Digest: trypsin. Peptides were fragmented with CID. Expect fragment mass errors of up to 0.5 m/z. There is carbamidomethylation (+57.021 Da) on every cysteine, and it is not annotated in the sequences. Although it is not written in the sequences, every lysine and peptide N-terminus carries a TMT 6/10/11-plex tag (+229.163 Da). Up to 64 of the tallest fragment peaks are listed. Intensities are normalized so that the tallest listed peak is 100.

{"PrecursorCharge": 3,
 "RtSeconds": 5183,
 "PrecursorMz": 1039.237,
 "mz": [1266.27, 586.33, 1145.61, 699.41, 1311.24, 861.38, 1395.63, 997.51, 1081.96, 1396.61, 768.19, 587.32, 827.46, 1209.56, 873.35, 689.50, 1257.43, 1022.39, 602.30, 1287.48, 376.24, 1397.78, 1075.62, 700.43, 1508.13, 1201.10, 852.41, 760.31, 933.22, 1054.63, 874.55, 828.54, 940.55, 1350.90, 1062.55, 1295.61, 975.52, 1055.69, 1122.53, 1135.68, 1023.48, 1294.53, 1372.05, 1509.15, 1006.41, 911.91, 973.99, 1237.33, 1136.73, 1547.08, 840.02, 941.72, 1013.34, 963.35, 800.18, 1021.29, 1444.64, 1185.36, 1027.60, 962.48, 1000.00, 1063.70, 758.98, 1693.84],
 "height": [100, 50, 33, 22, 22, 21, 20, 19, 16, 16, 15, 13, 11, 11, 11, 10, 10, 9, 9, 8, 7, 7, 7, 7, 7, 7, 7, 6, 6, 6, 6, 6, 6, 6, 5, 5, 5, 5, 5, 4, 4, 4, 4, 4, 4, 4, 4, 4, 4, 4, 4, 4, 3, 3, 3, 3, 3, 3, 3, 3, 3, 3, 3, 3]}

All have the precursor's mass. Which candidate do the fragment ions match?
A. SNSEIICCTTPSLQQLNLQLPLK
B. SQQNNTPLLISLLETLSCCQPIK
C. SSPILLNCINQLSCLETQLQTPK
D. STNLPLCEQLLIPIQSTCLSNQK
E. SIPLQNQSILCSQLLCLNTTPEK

A.

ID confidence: 99%
Interpreted peaks: {"376.24": "y(1)", "586.33": "y(3)", "699.41": "y(4)", "827.46": "y(5)", "940.55": "y(6)", "1054.63": "y(7)", "1295.61": "y(9)", "861.38": "y(13)^2", "760.31": "b(5)", "873.35": "b(6)", "1294.53": "b(9)", "1395.63": "b(10)", "1209.56": "b(19)^2", "1022.39": "b(16)-H2O^2", "587.32": "y(3) 13C", "700.43": "y(4) 13C", "828.54": "y(5) 13C", "941.72": "y(6) 13C", "1055.69": "y(7) 13C", "1396.61": "b(10) 13C"}